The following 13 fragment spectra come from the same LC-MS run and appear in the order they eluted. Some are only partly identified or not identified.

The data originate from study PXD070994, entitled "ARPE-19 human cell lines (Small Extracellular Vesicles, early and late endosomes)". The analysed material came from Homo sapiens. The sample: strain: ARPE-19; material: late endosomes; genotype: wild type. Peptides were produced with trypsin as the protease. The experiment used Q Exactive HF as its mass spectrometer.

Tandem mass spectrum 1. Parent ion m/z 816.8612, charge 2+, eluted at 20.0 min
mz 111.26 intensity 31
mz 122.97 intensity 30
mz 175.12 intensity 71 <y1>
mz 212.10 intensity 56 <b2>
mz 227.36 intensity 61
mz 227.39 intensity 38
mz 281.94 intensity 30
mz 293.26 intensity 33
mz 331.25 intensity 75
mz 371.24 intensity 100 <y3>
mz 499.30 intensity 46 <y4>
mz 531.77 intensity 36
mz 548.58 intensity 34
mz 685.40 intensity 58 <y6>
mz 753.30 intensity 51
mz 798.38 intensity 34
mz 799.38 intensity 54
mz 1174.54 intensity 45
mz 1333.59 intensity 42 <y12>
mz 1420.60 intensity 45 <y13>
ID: NPSC(+57.02)GSDNDSVQPVR selected as M+1
Probability: 90%
Other candidates: none found
Intensity explained: 43%
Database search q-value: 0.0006

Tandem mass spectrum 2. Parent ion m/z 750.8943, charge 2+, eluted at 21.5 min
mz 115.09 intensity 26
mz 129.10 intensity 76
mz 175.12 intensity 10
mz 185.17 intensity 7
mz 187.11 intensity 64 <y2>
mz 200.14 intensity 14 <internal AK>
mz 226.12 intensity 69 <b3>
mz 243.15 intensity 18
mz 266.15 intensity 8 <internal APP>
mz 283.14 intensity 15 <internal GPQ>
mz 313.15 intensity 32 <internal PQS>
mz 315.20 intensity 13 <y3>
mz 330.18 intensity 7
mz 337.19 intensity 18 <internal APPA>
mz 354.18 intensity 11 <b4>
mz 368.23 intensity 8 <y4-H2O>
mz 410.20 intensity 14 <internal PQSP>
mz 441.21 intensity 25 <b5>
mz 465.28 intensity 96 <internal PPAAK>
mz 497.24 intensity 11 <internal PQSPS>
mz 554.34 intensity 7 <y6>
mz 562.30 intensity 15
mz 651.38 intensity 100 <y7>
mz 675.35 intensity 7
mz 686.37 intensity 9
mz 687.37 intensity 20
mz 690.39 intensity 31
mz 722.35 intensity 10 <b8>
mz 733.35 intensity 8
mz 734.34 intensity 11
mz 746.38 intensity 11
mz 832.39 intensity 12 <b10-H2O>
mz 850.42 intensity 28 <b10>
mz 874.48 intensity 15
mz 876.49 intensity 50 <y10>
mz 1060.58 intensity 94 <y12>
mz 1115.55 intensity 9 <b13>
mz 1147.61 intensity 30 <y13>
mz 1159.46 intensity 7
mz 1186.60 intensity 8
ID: AGPQSPSPGAPPAAKPA
Probability: 99%
Other candidates: none found
Intensity explained: 72%
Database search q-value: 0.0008
Cleavage: one end was not made by the enzyme

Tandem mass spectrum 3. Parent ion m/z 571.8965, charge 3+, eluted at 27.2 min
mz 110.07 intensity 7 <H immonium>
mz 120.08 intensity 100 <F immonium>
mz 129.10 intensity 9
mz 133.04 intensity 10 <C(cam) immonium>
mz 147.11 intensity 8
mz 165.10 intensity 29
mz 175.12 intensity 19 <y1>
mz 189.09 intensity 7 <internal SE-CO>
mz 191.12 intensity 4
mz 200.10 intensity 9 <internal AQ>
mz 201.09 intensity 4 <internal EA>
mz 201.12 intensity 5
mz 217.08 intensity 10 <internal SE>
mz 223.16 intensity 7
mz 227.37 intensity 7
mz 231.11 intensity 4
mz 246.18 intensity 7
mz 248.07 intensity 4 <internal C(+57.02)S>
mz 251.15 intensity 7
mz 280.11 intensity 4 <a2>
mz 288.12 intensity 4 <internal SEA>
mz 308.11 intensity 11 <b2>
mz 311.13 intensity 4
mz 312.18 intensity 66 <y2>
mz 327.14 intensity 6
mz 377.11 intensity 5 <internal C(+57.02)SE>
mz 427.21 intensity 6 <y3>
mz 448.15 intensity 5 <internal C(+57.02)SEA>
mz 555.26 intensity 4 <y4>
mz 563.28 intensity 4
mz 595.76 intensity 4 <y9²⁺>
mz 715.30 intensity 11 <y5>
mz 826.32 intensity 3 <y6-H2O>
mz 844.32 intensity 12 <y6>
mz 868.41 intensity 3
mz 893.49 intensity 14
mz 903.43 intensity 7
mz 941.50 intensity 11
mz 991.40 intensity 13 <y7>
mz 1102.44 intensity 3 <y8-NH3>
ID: FC(+57.02)SEAQFEC(+57.02)QN(+0.98)HR
Probability: 99%
Other candidates: none found
Intensity explained: 70%
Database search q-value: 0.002

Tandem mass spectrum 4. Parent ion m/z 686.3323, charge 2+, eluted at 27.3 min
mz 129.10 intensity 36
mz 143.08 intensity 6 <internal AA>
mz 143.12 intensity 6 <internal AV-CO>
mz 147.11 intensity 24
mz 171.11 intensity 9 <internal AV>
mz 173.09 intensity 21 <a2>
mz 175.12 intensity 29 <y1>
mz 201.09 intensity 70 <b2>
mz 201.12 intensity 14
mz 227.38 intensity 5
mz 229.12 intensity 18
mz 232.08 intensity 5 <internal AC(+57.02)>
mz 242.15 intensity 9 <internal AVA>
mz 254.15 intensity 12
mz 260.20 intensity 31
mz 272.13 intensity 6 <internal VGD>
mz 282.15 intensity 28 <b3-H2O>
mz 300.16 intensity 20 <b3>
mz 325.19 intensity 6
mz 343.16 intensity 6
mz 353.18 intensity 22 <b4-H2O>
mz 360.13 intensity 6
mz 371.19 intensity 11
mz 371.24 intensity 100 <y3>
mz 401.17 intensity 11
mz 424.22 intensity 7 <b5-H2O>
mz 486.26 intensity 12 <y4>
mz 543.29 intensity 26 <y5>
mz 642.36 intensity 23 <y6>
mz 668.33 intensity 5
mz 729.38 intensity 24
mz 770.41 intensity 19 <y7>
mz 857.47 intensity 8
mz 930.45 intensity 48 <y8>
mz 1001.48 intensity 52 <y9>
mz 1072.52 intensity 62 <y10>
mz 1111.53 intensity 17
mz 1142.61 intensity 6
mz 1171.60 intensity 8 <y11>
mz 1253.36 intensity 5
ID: EAVAAC(+57.02)QVGDPVR
Probability: 90%
Other candidates: none found
Intensity explained: 71%
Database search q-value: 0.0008

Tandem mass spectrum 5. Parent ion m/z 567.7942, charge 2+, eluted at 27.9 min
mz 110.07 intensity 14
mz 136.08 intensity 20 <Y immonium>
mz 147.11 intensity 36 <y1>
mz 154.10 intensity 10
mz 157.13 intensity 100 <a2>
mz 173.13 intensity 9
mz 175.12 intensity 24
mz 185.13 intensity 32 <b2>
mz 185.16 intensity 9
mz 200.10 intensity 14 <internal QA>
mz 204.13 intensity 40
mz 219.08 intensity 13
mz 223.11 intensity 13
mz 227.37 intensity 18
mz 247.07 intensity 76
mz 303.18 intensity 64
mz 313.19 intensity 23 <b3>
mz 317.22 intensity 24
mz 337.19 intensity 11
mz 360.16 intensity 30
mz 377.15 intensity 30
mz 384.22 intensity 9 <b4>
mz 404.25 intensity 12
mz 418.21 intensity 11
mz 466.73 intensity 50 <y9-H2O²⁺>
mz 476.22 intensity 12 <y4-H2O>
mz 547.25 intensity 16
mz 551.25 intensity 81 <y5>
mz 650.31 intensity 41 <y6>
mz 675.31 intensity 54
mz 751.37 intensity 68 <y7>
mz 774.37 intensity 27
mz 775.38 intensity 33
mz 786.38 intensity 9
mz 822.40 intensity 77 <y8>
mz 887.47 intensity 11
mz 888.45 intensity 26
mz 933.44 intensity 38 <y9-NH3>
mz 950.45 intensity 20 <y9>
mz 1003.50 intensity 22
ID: ALQATVGN(-17.03)SYK
Probability: 70%
Other candidates: none found

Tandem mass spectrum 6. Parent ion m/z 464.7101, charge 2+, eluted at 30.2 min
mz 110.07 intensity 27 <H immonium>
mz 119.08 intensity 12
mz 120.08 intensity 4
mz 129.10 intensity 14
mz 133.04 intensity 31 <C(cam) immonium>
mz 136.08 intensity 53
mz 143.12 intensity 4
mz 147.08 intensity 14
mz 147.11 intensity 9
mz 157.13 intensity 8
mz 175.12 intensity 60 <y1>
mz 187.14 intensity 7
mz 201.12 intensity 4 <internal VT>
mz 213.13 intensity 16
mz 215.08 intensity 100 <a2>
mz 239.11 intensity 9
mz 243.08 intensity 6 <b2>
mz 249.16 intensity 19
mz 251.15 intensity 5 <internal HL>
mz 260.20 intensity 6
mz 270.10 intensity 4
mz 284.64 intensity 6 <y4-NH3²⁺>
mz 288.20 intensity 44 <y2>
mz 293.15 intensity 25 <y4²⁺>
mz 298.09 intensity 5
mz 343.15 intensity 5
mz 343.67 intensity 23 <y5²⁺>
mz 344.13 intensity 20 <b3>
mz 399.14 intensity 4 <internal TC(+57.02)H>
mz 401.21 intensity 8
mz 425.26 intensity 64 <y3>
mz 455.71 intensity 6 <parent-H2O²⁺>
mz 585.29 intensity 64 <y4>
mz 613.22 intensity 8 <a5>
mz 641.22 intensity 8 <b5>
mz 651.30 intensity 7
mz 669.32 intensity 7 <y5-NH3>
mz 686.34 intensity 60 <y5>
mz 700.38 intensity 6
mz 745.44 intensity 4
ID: C(+39.99)VTC(+57.02)HLR
Probability: 75%
Other candidates: none found

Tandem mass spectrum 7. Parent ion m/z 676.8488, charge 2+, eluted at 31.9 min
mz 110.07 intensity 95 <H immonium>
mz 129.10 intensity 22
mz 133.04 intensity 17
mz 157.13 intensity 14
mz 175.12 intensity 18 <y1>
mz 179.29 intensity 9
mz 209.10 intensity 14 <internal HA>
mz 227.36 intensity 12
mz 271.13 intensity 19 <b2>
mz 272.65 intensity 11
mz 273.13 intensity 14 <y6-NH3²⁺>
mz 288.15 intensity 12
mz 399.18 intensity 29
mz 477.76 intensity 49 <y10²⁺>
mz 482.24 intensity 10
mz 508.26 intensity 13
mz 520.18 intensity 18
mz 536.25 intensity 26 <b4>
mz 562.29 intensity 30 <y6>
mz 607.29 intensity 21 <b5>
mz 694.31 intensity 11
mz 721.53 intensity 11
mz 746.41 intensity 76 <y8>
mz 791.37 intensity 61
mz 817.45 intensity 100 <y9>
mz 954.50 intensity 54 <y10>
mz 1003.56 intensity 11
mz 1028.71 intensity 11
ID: (+27.99)-ELQHAALGGTATR
Probability: 85%
Other candidates: none found
Intensity explained: 65%
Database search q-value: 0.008

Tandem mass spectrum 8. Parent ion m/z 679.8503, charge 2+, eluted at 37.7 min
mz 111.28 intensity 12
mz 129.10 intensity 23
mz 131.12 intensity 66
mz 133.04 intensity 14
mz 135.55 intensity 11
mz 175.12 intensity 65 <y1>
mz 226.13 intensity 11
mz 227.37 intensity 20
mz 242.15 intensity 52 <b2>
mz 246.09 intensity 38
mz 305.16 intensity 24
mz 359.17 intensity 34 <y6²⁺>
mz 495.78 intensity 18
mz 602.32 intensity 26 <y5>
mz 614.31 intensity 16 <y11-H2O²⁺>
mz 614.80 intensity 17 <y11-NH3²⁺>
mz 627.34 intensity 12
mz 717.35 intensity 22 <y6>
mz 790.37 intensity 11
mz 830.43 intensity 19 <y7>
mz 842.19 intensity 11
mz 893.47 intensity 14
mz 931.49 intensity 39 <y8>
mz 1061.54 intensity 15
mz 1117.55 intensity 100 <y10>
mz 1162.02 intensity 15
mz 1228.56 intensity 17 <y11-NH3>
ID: LQGETLDQ(+0.98)QLGR
Probability: 50%
Other candidates: LQGETLDQQ(+0.98)LGR (confidence 45%)
The site of the modification is ambiguous.

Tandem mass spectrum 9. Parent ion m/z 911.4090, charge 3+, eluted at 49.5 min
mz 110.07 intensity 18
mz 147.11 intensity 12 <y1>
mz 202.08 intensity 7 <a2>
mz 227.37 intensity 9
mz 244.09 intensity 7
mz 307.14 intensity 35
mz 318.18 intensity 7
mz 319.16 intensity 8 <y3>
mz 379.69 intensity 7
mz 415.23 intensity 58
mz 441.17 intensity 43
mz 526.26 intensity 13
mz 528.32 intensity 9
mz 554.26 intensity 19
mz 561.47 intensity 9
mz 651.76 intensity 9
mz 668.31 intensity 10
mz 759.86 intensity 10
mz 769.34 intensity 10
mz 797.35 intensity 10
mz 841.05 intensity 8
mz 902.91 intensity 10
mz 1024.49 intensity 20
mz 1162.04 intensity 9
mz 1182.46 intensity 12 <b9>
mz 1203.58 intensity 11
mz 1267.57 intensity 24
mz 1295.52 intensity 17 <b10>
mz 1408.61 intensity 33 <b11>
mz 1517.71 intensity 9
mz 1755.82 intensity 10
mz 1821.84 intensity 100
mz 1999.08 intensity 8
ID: NDQLC(+57.02)LC(+57.02)YDLLEC(+57.02)LPERGYGDK selected as M+1
Probability: 35%
Other candidates: none found

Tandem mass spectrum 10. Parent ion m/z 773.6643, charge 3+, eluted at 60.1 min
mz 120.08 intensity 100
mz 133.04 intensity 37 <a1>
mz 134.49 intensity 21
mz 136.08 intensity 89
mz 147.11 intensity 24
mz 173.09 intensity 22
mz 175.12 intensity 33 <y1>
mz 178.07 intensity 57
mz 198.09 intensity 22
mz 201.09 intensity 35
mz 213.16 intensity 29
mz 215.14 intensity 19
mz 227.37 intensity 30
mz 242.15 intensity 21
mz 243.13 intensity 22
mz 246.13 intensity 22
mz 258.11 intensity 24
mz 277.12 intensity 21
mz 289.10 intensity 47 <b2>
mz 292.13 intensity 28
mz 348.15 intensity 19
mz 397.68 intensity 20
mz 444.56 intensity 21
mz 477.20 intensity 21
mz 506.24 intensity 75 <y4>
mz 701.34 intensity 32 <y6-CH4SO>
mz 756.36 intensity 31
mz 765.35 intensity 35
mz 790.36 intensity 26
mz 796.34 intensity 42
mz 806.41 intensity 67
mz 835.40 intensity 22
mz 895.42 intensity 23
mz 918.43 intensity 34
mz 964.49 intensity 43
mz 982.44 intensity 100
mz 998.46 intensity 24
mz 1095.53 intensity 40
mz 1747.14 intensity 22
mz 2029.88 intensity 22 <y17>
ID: C(+57.02)QPNEHNC(+57.02)LGTELC(+57.02)VPM(+15.99)SR selected as M+1
Probability: 50%
Other candidates: none found

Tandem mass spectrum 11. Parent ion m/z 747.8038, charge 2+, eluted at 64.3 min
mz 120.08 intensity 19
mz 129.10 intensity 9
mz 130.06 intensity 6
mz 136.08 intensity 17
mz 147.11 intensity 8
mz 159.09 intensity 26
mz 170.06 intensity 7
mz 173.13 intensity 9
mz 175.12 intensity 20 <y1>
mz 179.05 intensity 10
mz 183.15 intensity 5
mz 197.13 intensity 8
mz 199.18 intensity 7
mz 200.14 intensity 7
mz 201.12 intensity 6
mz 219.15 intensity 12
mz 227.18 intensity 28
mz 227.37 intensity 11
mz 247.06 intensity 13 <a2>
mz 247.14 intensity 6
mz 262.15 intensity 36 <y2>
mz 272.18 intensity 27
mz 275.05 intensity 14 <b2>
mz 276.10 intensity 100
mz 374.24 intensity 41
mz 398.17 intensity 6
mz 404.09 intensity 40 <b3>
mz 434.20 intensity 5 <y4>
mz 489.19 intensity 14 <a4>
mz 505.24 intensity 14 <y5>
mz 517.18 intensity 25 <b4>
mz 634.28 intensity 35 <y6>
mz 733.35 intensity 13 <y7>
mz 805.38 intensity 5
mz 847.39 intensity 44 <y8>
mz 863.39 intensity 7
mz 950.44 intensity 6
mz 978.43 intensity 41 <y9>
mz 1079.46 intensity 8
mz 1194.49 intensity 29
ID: C(+39.99)MEIMNVEAGDSR
Probability: 75%
Other candidates: none found

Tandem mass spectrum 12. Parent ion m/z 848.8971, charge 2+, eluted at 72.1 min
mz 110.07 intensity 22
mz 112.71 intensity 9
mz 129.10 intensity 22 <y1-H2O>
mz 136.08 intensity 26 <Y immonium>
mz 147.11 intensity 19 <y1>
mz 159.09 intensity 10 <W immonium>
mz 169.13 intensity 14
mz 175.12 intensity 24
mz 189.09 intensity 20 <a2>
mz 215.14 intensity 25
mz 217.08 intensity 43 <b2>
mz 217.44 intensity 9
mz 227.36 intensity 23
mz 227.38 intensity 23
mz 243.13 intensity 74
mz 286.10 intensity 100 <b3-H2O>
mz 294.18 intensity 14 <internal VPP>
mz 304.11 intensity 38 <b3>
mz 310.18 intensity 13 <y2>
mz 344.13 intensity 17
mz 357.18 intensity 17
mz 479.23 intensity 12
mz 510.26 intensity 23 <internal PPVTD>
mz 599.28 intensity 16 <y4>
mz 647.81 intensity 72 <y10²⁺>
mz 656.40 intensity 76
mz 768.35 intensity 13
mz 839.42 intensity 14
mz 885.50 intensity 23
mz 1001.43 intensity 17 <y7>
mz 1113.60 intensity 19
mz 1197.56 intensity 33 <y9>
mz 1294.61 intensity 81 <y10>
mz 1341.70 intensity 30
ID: SESVPPVTDWAW(+31.99)YK
Probability: 45%
Other candidates: SESVPPVTDW(+31.99)AWYK (confidence 40%)
The site of the modification is ambiguous.

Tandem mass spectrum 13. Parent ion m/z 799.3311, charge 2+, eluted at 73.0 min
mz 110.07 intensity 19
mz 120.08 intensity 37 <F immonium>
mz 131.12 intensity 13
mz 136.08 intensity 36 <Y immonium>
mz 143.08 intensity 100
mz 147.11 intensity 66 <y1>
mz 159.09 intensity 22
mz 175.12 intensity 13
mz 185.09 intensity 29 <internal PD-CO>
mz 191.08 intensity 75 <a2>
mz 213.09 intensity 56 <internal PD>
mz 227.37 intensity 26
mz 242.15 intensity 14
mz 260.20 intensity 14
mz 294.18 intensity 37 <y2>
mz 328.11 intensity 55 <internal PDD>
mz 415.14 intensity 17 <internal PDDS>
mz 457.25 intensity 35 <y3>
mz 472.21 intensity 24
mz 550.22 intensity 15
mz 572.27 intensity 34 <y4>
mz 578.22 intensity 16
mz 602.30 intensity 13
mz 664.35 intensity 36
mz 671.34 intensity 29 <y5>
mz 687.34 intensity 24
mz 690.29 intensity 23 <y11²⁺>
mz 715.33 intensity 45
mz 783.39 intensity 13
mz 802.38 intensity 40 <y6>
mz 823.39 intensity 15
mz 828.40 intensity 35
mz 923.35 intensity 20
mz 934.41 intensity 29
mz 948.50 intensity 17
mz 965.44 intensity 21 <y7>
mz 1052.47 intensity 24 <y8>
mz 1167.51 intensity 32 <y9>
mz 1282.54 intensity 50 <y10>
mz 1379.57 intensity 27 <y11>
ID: SMPDDSYMVDYFK
Probability: 99%
Other candidates: none found
Intensity explained: 58%
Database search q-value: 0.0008
Cleavage: one end was not made by the enzyme